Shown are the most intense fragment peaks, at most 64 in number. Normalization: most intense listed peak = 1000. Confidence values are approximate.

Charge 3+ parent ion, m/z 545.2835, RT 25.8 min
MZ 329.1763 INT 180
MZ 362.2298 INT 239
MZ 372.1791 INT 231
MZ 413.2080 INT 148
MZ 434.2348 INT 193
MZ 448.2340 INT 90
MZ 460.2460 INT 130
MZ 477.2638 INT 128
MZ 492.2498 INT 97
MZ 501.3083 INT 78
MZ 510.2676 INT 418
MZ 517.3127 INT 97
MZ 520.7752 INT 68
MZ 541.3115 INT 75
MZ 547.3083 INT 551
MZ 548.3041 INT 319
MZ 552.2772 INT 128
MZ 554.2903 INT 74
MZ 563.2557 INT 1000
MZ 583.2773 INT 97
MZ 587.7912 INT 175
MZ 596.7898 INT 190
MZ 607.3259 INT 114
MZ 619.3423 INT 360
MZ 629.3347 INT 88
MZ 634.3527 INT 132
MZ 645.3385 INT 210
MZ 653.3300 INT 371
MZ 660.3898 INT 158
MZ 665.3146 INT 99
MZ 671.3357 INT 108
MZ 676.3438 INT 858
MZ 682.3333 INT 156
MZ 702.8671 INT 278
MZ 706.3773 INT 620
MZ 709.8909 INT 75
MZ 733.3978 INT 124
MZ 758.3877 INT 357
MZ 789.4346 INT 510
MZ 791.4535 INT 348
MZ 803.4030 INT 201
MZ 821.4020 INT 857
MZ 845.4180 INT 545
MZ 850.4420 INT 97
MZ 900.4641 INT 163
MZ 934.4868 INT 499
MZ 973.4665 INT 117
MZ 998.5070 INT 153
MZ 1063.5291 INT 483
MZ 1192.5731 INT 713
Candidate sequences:
  TQVLEELDSAADSKK 99%
Calculated mass: 1632.8206 Da
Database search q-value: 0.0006
Ion assignments:
372.1791	int. LEE
460.2460	y4-NH3
477.2638	y4
548.3041	y5
596.7898	y11 2+
619.3423	y6
653.3300	y12 2+
702.8671	y13 2+
706.3773	y7
758.3877	y14-NH3 2+
821.4020	y8
934.4868	y9
1063.5291	y10
1192.5731	y11

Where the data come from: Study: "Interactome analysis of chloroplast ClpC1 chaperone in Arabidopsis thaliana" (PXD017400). Sample organism: Arabidopsis thaliana. Sample details: material: rosette leaf, StrepTactin affinity eluate. Cleaved with trypsin. For these measurements the instrument was Q Exactive.